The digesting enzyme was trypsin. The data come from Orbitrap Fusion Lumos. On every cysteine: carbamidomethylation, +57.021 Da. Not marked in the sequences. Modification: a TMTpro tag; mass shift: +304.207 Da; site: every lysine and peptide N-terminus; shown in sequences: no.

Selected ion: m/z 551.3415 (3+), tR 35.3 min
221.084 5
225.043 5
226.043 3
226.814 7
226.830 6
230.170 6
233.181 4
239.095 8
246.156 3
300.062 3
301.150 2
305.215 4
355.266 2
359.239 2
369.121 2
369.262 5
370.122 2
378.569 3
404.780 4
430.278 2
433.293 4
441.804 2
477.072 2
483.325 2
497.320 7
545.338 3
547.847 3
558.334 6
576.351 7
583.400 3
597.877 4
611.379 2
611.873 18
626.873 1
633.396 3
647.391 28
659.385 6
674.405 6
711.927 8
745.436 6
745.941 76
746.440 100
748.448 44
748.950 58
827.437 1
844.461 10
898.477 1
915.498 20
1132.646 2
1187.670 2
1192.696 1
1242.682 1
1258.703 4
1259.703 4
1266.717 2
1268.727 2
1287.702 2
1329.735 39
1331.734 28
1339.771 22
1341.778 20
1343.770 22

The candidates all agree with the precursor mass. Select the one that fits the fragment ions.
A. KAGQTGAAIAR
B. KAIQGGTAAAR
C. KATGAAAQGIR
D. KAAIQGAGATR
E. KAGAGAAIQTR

The answer is A. How many b and y ions match? 15 for A, 5 for B, 4 for C, 4 for D and 7 for E.

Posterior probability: 99%
Fragment assignments: 647.391 b8(2+), 915.498 y10, 611.873 b7(2+), 844.461 y9, 576.351 b6(2+), 497.320 b4(2+), 659.385 y7, 558.334 y6, 369.262 b1(2+), 404.780 b2(2+), 305.215 cleaved tag, 433.293 b3(2+), 246.156 y2, 545.338 parent-H2O(3+), 547.847 b5(2+), 430.278 y4, 359.239 y3, 898.477 y10-NH3, 827.437 y9-NH3